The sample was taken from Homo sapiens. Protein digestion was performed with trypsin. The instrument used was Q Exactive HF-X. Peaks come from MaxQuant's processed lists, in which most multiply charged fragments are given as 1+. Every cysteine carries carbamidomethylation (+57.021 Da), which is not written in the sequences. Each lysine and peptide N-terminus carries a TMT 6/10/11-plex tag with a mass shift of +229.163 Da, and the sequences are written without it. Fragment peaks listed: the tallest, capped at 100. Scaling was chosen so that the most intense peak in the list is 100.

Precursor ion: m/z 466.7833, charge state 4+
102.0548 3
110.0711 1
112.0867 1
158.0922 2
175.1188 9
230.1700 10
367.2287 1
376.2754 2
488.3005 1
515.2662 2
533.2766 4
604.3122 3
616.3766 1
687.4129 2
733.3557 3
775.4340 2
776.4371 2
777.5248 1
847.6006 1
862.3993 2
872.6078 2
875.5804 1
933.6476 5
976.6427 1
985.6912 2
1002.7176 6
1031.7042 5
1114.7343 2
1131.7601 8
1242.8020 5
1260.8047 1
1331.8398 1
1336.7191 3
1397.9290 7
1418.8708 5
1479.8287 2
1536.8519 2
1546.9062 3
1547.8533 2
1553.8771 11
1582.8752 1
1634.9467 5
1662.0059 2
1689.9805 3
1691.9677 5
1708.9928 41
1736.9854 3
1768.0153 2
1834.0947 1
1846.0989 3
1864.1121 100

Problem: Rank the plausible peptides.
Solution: SESAEELKKR (confidence 0.99)

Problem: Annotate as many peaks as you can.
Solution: 102.0548 = imm. E; 112.0867 = imm. R-17; 158.0922 = y1-17; 175.1188 = y1; 230.1700 = whole tag; 515.2662 = b3-18; 533.2766 = b3; 604.3122 = b4; 733.3557 = b5; 862.3993 = b6; 872.6078 = y3-17; 985.6912 = y4-17; 1002.7176 = y4; 1114.7343 = y5-17; 1131.7601 = y5; 1242.8020 = y6-18; 1260.8047 = y6; 1331.8398 = y7; 1418.8708 = y8; 1864.1121 = precursor

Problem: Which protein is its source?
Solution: Apolipoprotein L2 (APOL2, Q9BQE5), residues 304 to 313.

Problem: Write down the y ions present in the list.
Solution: y1, y4, y5, y6, y7 and y8.

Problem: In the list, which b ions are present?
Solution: b3, b4, b5 and b6.